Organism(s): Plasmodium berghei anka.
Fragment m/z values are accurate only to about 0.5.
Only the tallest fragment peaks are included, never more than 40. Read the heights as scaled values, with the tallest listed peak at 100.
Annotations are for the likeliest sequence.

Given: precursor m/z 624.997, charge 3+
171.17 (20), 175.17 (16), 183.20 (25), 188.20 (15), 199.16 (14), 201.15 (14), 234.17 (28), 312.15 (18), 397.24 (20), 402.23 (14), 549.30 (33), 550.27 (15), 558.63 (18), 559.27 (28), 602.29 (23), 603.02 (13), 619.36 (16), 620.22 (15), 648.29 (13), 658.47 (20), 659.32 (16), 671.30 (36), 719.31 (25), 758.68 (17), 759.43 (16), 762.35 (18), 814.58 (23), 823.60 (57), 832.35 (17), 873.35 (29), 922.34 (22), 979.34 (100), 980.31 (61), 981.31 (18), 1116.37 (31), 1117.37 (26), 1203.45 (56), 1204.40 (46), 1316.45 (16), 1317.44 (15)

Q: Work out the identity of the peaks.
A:
* 979.34 = y(8)
* 980.31 = y(8)+i
* 823.60 = y(14)^2
* 1203.45 = y(10)
* 1204.40 = y(10)+i
* 549.30 = y(4)
* 1116.37 = y(9)
* 873.35 = y(15)^2
* 1117.37 = y(9)+i
* 602.29 = y(10)^2
* 922.34 = y(7)
* 762.35 = y(6)
* 558.63 = y(9)^2
* 758.68 = y(13)^2
* 175.17 = y(1)
* 1316.45 = y(11)
* 550.27 = y(4)+i
* 1317.44 = y(11)+i
* 402.23 = y(3)
* 648.29 = y(5)

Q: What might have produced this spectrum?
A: KVESIISHGC(+57.02)NVFINR
Confidence in the match: very high
Lower-ranked matches: none found

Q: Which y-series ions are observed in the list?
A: y1, y3, y4, y5, y6, y7, y8, y9, y10, y11, y13, y14 and y15.